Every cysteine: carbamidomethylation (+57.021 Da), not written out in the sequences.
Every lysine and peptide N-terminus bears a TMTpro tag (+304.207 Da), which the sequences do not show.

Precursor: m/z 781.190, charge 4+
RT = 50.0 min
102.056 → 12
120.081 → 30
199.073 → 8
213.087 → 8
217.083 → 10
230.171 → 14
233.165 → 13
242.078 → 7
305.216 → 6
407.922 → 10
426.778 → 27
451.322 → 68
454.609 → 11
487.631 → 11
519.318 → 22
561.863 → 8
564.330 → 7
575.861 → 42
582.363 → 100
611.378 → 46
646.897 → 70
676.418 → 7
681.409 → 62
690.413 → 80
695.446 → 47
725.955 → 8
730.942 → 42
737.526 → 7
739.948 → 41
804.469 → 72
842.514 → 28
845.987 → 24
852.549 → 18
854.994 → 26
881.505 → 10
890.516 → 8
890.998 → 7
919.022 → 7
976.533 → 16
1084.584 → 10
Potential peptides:
* KNGQLAASVETAGDSELFLMK | probable
Elemental formula: C119[13C]21H232N28[15N]6O42S
Matched intensity: 42%
Bond coverage: 5 of 20
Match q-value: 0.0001
Organism: Mus musculus
Order not shown by the fragments: N2-L17
Annotation:
102.056 imm. E
120.081 imm. F
305.216 tag ion
451.322 y1
582.363 y2
681.409 b8-NH3(2+)
695.446 y3
730.942 b9-NH3(2+)
737.526 b1
842.514 y4
845.987 b11-NH3(2+)
881.505 b12-NH3(2+)

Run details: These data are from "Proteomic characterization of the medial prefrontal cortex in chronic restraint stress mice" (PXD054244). The sample derives from Mus musculus. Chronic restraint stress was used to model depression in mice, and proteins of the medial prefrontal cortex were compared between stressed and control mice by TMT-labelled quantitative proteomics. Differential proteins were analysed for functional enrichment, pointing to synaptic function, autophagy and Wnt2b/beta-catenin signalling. Recorded for this sample: material: medial prefrontal cortex. Cleaved with trypsin. Instrument: Orbitrap Fusion Lumos.